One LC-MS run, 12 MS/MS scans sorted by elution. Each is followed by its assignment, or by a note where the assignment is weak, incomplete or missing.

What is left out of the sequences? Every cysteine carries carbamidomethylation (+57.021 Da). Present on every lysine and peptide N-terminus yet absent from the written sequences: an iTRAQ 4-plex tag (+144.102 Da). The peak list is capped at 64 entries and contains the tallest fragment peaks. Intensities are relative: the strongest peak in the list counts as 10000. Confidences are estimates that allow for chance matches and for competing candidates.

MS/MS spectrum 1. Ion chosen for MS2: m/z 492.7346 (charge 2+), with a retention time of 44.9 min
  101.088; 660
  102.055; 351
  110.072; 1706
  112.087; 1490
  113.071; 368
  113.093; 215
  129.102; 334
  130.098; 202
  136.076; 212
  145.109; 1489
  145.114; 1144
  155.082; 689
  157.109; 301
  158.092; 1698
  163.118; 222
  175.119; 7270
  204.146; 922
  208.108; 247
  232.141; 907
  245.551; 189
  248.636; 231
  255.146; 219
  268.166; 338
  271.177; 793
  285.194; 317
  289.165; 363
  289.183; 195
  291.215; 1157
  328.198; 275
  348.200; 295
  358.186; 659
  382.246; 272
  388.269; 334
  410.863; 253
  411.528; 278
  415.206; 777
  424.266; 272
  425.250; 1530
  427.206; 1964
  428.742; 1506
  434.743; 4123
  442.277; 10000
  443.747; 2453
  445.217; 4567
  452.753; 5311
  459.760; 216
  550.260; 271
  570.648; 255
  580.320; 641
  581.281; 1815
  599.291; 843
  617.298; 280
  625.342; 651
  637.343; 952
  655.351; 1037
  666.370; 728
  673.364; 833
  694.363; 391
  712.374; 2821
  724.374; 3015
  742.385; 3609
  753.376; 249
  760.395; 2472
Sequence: SGSS(ph)PGLR
How sure: moderate
Other candidates: SGS(ph)SPGLR - very low
Ions assigned for the first candidate: 175.12 y1, 442.28 y4, 232.14 b1, 289.17 b2, 157.11 y1-H2O, 158.09 y1-NH3, 271.18 y2-NH3, 328.20 y3-NH3, 424.27 y4-H2O, 425.25 y4-NH3, 655.35 y7-H3PO4, 358.19 b3-H2O, 445.22 b4-H3PO4, 599.29 b6-H3PO4, 712.37 b7-H3PO4, 204.15 a1, 348.20 a3, 443.75 p-H3PO4²⁺, 155.08 internal PG, 268.17 internal PGL, 112.09 R-NH3 immonium, 145.11 whole tag

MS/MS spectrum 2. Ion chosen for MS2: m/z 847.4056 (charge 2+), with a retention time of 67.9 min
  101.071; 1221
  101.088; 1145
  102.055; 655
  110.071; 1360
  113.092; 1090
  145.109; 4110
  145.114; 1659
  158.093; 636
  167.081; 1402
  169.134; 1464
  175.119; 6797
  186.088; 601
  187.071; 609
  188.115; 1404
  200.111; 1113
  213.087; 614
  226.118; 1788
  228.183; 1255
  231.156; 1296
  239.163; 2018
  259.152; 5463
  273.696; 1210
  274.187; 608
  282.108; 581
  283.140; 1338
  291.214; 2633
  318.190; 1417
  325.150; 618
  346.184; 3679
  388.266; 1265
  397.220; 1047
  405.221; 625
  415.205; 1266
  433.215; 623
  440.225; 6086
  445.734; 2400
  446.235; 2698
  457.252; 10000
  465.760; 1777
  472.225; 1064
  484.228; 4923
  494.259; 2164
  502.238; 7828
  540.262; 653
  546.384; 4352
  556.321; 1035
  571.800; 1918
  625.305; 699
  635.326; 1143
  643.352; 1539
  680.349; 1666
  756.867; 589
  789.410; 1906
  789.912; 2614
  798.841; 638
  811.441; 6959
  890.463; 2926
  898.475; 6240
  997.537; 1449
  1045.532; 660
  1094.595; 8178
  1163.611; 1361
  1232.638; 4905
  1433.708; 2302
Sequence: NSSS(ph)PVSPASVPGQR
How sure: very high
Ions assigned: 175.12 y1, 457.25 y4, 556.32 y5, 643.35 y6, 811.44 y8, 898.48 y9, 997.54 y10, 1094.60 y11, 259.15 b1, 346.18 b2, 433.22 b3, 158.09 y1-NH3, 440.23 y4-NH3, 397.22 y8-H2O²⁺, 1163.61 y12-H3PO4, 415.21 b3-H2O, 502.24 b4-H3PO4, 231.16 a1, 318.19 a2, 405.22 a3, 186.09 internal GQ, 283.14 internal PGQ, 101.07 Q immonium, 145.11 whole tag

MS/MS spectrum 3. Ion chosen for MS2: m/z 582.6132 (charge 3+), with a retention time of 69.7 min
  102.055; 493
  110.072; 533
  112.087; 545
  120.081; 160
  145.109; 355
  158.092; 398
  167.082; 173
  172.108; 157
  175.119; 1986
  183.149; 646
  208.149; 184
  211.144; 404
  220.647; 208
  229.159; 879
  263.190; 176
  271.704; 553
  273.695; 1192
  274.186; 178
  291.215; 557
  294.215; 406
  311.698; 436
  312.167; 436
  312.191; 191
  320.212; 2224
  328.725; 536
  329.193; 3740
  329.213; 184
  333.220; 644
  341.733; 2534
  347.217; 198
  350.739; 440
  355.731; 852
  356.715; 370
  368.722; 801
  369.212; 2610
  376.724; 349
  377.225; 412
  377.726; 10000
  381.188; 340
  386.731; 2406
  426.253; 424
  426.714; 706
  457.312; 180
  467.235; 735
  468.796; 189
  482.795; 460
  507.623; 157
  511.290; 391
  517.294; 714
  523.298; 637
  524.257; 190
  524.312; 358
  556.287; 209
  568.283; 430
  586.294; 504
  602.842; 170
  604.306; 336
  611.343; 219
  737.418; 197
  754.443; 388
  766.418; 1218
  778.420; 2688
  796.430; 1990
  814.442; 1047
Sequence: RRIS(ph)DPLTSS(ph)PGR
How sure: high
Ions assigned: 175.12 y1, 329.19 y3, 457.31 b2, 229.16 b2²⁺, 426.71 b5²⁺, 158.09 y1-NH3, 312.17 y3-NH3, 586.29 y6-H3PO4, 796.43 y8-H3PO4, 220.65 b2-NH3²⁺, 320.21 b4-H3PO4²⁺, 754.44 b5-H3PO4, 377.73 b5-H3PO4²⁺, 426.25 b6-H3PO4²⁺, 482.80 b7-H3PO4²⁺, 183.15 internal PL-CO, 211.14 internal PL, 312.19 internal PLT, 112.09 R-NH3 immonium, 145.11 whole tag

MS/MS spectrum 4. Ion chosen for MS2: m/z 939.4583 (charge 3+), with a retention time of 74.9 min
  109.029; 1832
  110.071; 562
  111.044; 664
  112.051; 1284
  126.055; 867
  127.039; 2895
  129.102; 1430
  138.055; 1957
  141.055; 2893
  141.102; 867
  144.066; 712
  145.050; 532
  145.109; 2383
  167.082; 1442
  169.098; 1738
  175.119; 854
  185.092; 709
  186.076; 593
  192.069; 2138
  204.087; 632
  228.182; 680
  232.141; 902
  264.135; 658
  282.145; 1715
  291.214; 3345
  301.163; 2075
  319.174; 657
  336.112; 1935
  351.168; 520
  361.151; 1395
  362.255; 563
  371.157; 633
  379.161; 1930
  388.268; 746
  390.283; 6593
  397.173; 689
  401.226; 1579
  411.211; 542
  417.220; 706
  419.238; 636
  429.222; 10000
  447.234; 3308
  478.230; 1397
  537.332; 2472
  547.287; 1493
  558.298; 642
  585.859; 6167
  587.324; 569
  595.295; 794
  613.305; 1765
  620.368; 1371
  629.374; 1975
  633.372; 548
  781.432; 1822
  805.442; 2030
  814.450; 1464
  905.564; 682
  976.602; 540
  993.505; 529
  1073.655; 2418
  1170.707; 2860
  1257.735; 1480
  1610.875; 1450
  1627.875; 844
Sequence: SSQPS(ph)PT(ph)TVPASDSPPAKQDVK
How sure: low
Other candidates: SSQPS(ph)PTT(ph)VPASDSPPAKQDVK - low; SSQPS(ph)PTTVPASDS(ph)PPAKQDVK - very low; SSQPS(ph)PTTVPAS(ph)DSPPAKQDVK - very low
Ions assigned for the first candidate: 291.21 y1, 390.28 y2, 633.37 y4, 905.56 y5, 976.60 y6, 1073.66 y7, 537.33 y7²⁺, 1170.71 y8, 585.86 y8²⁺, 1257.74 y9, 629.37 y9²⁺, 1627.88 y13, 814.45 y13²⁺, 232.14 b1, 319.17 b2, 447.23 b3, 620.37 y9-H2O²⁺, 1610.88 y13-NH3, 805.44 y13-H2O²⁺, 301.16 b2-H2O, 429.22 b3-H2O, 613.31 b5-H3PO4, 419.24 a3, 141.10 internal PA-CO, 167.08 internal SP-H2O, 169.10 internal PA, 185.09 internal SP, 264.14 internal SPP-H2O, 282.15 internal SPP, 371.16 internal PASD, 397.17 internal DSPP, 587.32 internal AKQD, 781.43 internal PPAKQD, 145.11 whole tag

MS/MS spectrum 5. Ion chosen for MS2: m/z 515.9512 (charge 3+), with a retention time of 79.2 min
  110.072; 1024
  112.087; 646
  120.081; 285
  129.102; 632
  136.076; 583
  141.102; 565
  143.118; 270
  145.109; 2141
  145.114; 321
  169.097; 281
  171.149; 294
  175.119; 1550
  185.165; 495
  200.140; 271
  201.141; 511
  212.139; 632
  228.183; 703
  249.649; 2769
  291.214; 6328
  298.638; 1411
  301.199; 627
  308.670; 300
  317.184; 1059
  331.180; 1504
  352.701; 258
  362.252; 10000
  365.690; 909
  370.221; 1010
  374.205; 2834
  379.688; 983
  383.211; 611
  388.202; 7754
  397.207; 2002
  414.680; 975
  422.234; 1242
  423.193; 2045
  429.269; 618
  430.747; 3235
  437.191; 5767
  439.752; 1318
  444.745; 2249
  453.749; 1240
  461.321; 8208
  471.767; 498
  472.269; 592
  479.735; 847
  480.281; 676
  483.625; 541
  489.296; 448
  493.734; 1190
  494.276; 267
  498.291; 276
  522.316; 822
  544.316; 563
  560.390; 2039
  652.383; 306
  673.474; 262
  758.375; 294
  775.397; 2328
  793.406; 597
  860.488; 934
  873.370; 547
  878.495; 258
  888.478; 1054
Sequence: QRS(ph)YNLVVAK
How sure: very high
Ions assigned: 291.21 y1, 362.25 y2, 461.32 y3, 560.39 y4, 673.47 y5, 429.27 b2, 298.64 b3²⁺, 873.37 b5, 437.19 b5²⁺, 493.73 b6²⁺, 498.29 b3-H3PO4, 249.65 b3-H3PO4²⁺, 331.18 b4-H3PO4²⁺, 775.40 b5-H3PO4, 388.20 b5-H3PO4²⁺, 888.48 b6-H3PO4, 444.75 b6-H3PO4²⁺, 494.28 b7-H3PO4²⁺, 112.09 R-NH3 immonium, 136.08 Y immonium, 145.11 whole tag

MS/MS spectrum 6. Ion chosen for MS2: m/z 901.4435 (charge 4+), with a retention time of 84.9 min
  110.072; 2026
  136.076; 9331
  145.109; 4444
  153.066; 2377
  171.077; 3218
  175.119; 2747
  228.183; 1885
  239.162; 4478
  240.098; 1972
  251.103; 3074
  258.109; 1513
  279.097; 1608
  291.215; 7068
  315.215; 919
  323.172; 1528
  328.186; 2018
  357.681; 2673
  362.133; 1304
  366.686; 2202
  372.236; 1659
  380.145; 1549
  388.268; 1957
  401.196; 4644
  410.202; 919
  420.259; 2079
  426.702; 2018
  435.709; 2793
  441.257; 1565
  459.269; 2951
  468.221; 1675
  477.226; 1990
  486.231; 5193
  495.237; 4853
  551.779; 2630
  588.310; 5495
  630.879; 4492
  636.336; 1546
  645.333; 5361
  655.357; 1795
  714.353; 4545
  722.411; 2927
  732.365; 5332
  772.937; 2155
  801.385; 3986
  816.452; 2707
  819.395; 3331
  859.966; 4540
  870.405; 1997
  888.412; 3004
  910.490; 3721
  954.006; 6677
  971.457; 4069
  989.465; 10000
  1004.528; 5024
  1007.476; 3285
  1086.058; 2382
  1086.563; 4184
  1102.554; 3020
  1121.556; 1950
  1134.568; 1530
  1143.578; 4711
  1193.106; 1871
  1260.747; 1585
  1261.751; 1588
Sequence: VAGSEGSSSTLVDYTSTSSTGGS(ph)PVRKSEEK
How sure: very high
Ions assigned: 291.22 y1, 420.26 y2, 636.34 y4, 1260.75 y8, 630.88 y8²⁺, 315.22 b2, 372.24 b3, 459.27 b4, 588.31 b5, 645.33 b6, 732.37 b7, 819.40 b8, 1007.48 b10, 722.41 y11-H3PO4²⁺, 772.94 y12-H3PO4²⁺, 816.45 y13-H3PO4²⁺, 859.97 y14-H3PO4²⁺, 910.49 y15-H3PO4²⁺, 954.01 y16-H3PO4²⁺, 1004.53 y17-H3PO4²⁺, 1086.06 y18-H3PO4²⁺, 1143.58 y19-H3PO4²⁺, 1193.11 y20-H3PO4²⁺, 441.26 b4-H2O, 714.35 b7-H2O, 801.39 b8-H2O, 888.41 b9-H2O, 989.47 b10-H2O, 1102.55 b11-H2O, 251.10 internal DY-CO, 279.10 internal DY, 328.19 internal LVD, 362.13 internal DYT-H2O, 380.15 internal DYT, 136.08 Y immonium, 145.11 whole tag, 1086.56 y18-H3PO4²⁺ 13C, 1261.75 y8 13C

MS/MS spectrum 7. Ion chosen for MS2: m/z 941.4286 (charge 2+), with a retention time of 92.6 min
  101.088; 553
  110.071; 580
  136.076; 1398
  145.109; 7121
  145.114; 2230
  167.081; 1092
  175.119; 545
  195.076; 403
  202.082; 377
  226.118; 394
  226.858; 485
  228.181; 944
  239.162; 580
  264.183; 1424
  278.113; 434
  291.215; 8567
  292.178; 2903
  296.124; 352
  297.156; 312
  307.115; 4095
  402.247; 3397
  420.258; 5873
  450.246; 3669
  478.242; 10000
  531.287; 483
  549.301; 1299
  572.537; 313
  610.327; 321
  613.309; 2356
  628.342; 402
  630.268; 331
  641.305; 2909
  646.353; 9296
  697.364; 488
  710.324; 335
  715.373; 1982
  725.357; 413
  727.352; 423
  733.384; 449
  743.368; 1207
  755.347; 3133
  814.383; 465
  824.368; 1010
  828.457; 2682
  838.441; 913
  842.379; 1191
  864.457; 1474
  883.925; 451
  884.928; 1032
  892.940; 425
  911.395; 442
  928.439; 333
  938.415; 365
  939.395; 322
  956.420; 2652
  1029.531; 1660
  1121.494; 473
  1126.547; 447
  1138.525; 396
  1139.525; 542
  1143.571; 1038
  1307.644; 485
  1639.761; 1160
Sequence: FGEYNSNIS(ph)PEEK
How sure: very high
Ions assigned: 291.22 y1, 420.26 y2, 549.30 y3, 646.35 y4, 292.18 b1, 478.24 b3, 641.31 b4, 755.35 b5, 842.38 b6, 956.42 b7, 402.25 y2-H2O, 531.29 y3-H2O, 628.34 y4-H2O, 715.37 y5-H3PO4, 828.46 y6-H3PO4, 1029.53 y8-H3PO4, 1143.57 y9-H3PO4, 824.37 b6-H2O, 938.42 b7-H2O, 939.40 b7-NH3, 1138.53 b9-H3PO4, 264.18 a1, 450.25 a3, 613.31 a4, 727.35 a5, 814.38 a6, 202.08 internal NS, 278.11 internal YN, 136.08 Y immonium, 145.11 whole tag, 1139.53 b9-H3PO4 13C

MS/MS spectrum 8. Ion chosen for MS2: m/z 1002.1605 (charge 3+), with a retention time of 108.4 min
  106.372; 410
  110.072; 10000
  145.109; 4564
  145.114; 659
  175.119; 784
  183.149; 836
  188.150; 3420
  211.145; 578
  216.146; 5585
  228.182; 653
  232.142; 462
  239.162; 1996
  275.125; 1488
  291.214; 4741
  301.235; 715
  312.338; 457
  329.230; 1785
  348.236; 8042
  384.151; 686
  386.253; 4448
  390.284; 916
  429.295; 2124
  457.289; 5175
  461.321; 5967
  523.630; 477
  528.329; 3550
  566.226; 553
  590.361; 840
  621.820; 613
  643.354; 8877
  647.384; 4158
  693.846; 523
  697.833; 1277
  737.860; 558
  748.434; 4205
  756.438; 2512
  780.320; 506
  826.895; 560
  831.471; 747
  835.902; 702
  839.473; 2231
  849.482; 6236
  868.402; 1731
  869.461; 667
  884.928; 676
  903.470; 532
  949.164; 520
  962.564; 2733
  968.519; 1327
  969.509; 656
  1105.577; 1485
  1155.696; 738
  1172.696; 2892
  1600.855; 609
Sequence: ALGAADLM(ox)EHHSGSQS(ph)PLLTTGELGK
How sure: moderate
Other candidates: ALGAADLM(ox)EHHS(ph)GSQSPLLTTGELGK - very low; ALGAADLM(ox)EHHSGS(ph)QSPLLTTGELGK - very low
Ions assigned for the first candidate: 291.21 y1, 348.24 y2, 461.32 y3, 590.36 y4, 647.38 y5, 748.43 y6, 849.48 y7, 962.56 y8, 1172.70 y10, 216.15 b1, 329.23 b2, 386.25 b3, 457.29 b4, 528.33 b5, 643.35 b6, 756.44 b7, 903.47 b8, 831.47 y7-H2O, 1600.86 y15-H3PO4, 869.46 y16-H3PO4²⁺, 839.47 b8-CH4SO, 968.52 b9-CH4SO, 1105.58 b10-CH4SO, 188.15 a1, 301.24 a2, 429.30 a4, 969.51 p-H3PO4³⁺, 183.15 internal PL-CO, 211.15 internal PL, 275.13 internal HH, 110.07 H immonium, 145.11 whole tag

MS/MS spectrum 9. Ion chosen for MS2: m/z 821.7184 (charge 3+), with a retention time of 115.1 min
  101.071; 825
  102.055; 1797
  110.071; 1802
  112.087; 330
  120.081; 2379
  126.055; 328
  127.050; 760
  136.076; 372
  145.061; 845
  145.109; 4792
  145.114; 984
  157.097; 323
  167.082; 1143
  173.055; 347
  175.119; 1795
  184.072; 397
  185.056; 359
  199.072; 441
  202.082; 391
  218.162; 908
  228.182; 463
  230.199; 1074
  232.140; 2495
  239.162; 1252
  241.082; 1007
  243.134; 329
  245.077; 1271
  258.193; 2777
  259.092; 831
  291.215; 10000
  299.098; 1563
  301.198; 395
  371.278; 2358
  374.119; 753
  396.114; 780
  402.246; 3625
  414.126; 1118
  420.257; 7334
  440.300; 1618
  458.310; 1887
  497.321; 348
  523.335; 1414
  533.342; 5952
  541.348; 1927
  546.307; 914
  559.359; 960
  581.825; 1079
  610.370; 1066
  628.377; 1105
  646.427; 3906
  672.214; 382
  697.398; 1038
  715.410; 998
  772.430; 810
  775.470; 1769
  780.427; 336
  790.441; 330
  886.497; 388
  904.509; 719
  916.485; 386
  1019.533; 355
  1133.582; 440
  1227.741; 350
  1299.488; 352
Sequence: IISTSSGS(ph)GNDSGGDEELLEK
How sure: low
Other candidates: IISTS(ph)SGSGNDSGGDEELLEK - very low; IISTSSGSGNDS(ph)GGDEELLEK - very low; IISTSS(ph)GSGNDSGGDEELLEK - very low
Ions assigned for the first candidate: 291.22 y1, 420.26 y2, 533.34 y3, 646.43 y4, 775.47 y5, 904.51 y6, 1019.53 y7, 1133.58 y9, 258.19 b1, 371.28 b2, 458.31 b3, 559.36 b4, 790.44 b7, 402.25 y2-H2O, 886.50 y6-H2O, 440.30 b3-H2O, 541.35 b4-H2O, 628.38 b5-H2O, 715.41 b6-H2O, 772.43 b7-H2O, 916.49 b9-H3PO4, 230.20 a1, 127.05 internal SG-H2O, 145.06 internal SG, 173.06 internal GD, 184.07 internal SGG-H2O, 202.08 internal SGG, 241.08 internal EE-H2O, 243.13 internal EL, 245.08 internal DE, 259.09 internal EE, 374.12 internal DEE, 102.06 E immonium, 145.11 whole tag

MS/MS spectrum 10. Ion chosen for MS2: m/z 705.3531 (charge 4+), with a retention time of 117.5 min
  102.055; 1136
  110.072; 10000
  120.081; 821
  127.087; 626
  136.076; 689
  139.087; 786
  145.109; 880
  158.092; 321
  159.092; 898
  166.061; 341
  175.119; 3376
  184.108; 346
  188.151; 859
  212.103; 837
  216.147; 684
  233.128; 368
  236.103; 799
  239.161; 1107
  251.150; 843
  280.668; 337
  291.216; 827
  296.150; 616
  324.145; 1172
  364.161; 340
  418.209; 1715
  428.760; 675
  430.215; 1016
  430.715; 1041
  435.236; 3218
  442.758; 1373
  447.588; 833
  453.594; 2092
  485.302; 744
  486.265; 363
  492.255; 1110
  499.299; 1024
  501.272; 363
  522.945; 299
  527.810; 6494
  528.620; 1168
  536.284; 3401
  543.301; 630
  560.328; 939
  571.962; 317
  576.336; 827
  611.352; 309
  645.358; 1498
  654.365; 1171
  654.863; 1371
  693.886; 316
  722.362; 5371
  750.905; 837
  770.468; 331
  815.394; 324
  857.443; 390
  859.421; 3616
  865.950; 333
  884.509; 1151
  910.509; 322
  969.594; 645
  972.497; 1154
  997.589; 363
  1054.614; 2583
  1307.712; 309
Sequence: ATSRPINLGPSS(ph)PNTEIHWTPYR
How sure: moderate
Other candidates: ATSRPINLGPS(ph)SPNTEIHWTPYR - very low
Ions assigned for the first candidate: 175.12 y1, 435.24 y3, 536.28 y4, 722.36 y5, 859.42 y6, 430.22 y6²⁺, 972.50 y7, 216.15 b1, 560.33 b4, 280.67 b4²⁺, 770.47 b6, 884.51 b7, 442.76 b7²⁺, 997.59 b8, 499.30 b8²⁺, 1054.61 b9, 527.81 b9²⁺, 576.34 b10²⁺, 158.09 y1-NH3, 418.21 y3-NH3, 543.30 b4-NH3, 1307.71 b12-H3PO4, 654.37 b12-H3PO4²⁺, 188.15 a1, 969.59 a8, 184.11 internal PN-CO, 212.10 internal PN, 251.15 internal IH, 296.15 internal HW-CO, 324.15 internal HW, 102.06 E immonium, 110.07 H immonium, 136.08 Y immonium, 159.09 W immonium, 145.11 whole tag, 430.72 y6²⁺ 13C, 654.86 b12-H3PO4²⁺ 13C

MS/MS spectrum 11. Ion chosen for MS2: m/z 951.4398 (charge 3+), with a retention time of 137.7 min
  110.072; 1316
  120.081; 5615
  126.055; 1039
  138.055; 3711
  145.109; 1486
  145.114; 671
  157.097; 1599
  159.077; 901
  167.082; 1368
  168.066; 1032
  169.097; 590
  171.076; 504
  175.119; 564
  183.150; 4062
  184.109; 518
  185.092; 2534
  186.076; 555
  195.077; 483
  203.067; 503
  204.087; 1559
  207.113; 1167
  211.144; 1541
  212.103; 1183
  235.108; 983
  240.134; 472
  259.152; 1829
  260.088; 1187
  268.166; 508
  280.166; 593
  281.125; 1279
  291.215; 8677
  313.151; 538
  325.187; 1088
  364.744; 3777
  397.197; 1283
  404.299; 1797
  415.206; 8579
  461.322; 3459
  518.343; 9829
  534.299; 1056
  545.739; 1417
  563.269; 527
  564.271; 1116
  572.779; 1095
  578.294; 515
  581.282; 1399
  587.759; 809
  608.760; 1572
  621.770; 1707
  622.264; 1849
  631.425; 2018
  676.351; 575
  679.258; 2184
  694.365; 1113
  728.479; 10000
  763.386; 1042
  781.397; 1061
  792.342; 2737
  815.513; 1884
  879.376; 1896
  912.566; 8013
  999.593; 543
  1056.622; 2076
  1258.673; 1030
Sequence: NSS(ph)PS(ph)ISPNTSFASDGSPSPLGGIK
How sure: moderate
Other candidates: NS(ph)SPS(ph)ISPNTSFASDGSPSPLGGIK - very low; NSS(ph)PSIS(ph)PNTSFASDGSPSPLGGIK - very low
Ions assigned for the first candidate: 291.22 y1, 404.30 y2, 461.32 y3, 518.34 y4, 631.43 y5, 728.48 y6, 364.74 y6²⁺, 815.51 y7, 912.57 y8, 999.59 y9, 1056.62 y10, 1258.67 y12, 259.15 b1, 415.21 b3-H3PO4, 679.26 b5-H3PO4, 792.34 b6-H3PO4, 879.38 b7-H3PO4, 157.10 internal SP-CO, 159.08 internal AS, 167.08 internal SP-H2O, 183.15 internal PL-CO, 184.11 internal PN-CO, 185.09 internal SP, 203.07 internal SD, 207.11 internal SF-CO, 211.14 internal PL, 212.10 internal PN, 235.11 internal SF, 260.09 internal SDG, 268.17 internal PLG, 313.15 internal PNT, 325.19 internal PLGG, 120.08 F immonium, 145.11 whole tag

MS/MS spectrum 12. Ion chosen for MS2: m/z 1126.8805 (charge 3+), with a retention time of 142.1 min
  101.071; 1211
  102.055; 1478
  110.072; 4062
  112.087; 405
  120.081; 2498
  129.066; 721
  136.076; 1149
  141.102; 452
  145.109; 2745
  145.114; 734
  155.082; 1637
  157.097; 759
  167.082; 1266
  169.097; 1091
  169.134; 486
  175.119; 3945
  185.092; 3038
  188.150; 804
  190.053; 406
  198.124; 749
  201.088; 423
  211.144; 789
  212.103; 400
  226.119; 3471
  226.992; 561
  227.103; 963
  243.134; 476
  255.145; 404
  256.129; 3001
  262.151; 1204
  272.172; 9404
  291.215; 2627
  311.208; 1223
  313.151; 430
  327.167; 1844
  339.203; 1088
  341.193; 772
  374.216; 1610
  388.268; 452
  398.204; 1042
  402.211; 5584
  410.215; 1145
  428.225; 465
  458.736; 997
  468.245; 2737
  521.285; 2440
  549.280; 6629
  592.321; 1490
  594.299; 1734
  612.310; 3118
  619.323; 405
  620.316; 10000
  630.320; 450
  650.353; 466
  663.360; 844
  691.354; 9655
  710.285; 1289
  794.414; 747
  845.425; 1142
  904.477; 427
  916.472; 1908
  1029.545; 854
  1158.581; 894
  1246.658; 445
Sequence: AGEFAAPGALELSAATASASQAKLS(ph)PSSS(ph)PR
How sure: low
Other candidates: AGEFAAPGALELS(ph)AATASASQAKLSPSSS(ph)PR - very low; AGEFAAPGALELSAATASAS(ph)QAKLSPSSS(ph)PR - very low; AGEFAAPGALELSAATAS(ph)ASQAKLSPSSS(ph)PR - very low
Ions assigned for the first candidate: 175.12 y1, 272.17 y2, 710.29 y6, 402.21 b3, 549.28 b4, 620.32 b5, 691.35 b6, 845.43 b8, 916.47 b9, 1029.55 b10, 255.15 y2-NH3, 341.19 y3-H3PO4, 428.23 y4-H3PO4, 612.31 y6-H3PO4, 188.15 a1, 374.22 a3, 521.29 a4, 592.32 a5, 663.36 a6, 129.07 internal GA, 141.10 internal AP-CO, 155.08 internal PG, 157.10 internal PS-CO, 167.08 internal PS-H2O, 169.10 internal AP, 185.09 internal PS, 226.12 internal APG, 243.13 internal LE, 339.20 internal PGAL, 468.25 internal PGALE, 101.07 Q immonium, 102.06 E immonium, 112.09 R-NH3 immonium, 120.08 F immonium, 145.11 whole tag

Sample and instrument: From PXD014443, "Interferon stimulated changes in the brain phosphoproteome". Species: Mus musculus. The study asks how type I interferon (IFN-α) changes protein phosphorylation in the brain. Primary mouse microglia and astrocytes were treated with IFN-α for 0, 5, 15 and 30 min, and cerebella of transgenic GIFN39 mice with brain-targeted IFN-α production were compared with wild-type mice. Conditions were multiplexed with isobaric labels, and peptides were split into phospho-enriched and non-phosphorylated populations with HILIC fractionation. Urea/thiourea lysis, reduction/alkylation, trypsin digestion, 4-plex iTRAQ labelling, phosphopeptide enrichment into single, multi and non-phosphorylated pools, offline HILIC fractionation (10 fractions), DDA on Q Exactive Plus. The sample: material: primary astrocytes; extract: singly phosphorylated peptides; fraction: 2. The digesting enzyme was trypsin.